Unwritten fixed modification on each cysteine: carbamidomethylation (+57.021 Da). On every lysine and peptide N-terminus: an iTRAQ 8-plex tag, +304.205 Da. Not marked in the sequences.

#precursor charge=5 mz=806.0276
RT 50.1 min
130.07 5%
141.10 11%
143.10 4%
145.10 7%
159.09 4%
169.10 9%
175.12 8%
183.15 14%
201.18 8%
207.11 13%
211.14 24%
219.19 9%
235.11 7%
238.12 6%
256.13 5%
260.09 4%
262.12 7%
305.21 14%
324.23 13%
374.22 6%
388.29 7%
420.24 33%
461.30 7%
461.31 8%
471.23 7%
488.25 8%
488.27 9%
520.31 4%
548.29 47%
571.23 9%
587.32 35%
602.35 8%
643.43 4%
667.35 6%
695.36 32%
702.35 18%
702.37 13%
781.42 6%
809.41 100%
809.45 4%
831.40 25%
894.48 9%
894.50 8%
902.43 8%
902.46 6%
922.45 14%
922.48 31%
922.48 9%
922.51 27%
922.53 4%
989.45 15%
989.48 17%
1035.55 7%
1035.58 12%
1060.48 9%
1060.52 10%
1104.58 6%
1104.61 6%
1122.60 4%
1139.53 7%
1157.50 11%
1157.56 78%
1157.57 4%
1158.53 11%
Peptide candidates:
1. DQFNLISFSGDATQWKPLLVPASAEDVNQAR (near certain, 99%)
Formula: C166[13C]14H281N47[15N]2O55
Explained intensity: 66%
Bonds covered: 17 of 30
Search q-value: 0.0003
Protein: Inter-alpha-trypsin inhibitor heavy chain 4 (ITIH4, A0ABI7XZM6)
Position in protein: 362-392
Taxon: Felis catus
Neutral mass: 4025.102 Da
Marked peaks: 141.10 -> PA-CO internal; 159.09 -> immonium W; 169.10 -> PA internal; 175.12 -> y1; 207.11 -> SF-CO internal; 211.14 -> PL internal; 235.11 -> SF internal; 262.12 -> FN internal; 305.21 -> cleaved tag; 374.22 -> y3; 420.24 -> b1; 471.23 -> y4-NH3; 488.27 -> y4; 520.31 -> a2; 548.29 -> b2; 571.23 -> PASAED internal; 587.32 -> y5; 695.36 -> b3; 702.35 -> y6; 781.42 -> y15-H2O++; 809.41 -> b4; 831.40 -> y7; 902.43 -> y8; 922.48 -> b5; 989.45 -> y9; 1035.55 -> y26+++; 1035.58 -> b6; 1060.52 -> y10; 1104.61 -> b7-H2O; 1122.60 -> b7; 1139.53 -> y11-H2O; 1157.56 -> y11

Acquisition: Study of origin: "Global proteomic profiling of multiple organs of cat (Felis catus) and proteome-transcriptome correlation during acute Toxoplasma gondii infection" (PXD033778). Organism(s): Felis catus. Recorded for this sample: time: 7 days post-infection. Protein cleavage by trypsin. Instrument for these spectra: TripleTOF 5600.